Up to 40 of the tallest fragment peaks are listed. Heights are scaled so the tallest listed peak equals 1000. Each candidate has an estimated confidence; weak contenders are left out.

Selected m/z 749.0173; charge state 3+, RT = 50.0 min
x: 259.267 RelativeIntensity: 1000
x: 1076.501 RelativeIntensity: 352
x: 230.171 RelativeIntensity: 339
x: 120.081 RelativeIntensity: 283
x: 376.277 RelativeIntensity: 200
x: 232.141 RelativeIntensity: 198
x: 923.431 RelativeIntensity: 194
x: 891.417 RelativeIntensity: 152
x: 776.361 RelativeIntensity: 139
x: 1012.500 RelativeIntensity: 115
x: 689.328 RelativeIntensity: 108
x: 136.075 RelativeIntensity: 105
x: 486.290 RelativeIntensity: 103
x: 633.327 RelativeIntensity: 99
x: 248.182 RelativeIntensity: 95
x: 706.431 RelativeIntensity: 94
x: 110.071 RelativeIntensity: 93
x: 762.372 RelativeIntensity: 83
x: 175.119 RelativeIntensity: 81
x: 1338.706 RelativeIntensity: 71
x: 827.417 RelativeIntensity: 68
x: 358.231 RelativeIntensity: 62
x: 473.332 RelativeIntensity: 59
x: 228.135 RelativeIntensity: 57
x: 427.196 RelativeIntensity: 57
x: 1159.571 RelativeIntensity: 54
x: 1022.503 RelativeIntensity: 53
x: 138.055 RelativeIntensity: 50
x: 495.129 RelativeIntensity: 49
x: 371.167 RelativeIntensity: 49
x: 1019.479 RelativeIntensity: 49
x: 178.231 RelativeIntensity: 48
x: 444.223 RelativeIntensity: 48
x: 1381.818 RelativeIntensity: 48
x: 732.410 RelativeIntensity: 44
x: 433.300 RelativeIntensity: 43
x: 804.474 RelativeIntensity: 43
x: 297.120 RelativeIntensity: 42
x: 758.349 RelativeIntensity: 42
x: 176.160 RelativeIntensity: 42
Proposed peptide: [TMT6plex]-QQM[Oxidation]EEQGFVFSGTSPDGR, 0.99
Chemical formula: C92[13C]4H146N25[15N]O34S
Calculated mass: 2244.0320 Da
Matched intensity: 55%
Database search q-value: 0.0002
Peaks accounted for: 120.081 is immonium F, 175.119 is y1, 230.171 is cleaved tag, 232.141 is y2, 358.231 is b1, 427.196 is y4-NH3, 444.223 is y4, 486.290 is b2, 633.327 is b3, 689.328 is y7, 758.349 is y8-H2O, 762.372 is b4, 776.361 is y8, 827.417 is b5-CH4SO, 891.417 is b5, 923.431 is y9, 1012.500 is b7-CH4SO, 1019.479 is b6, 1022.503 is y10, 1076.501 is b7, 1159.571 is b8-CH4SO

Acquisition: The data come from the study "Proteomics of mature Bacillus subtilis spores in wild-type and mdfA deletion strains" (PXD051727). Source species: Bacillus subtilis PY79. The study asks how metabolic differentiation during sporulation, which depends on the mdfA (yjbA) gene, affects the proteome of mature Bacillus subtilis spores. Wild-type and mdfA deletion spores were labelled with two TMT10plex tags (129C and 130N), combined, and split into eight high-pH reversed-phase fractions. The sample: strain: PY79; material: mature spores; extract: high pH reversed-phase peptide fraction; fraction: 2. Digestion: trypsin. Measured on Orbitrap Fusion.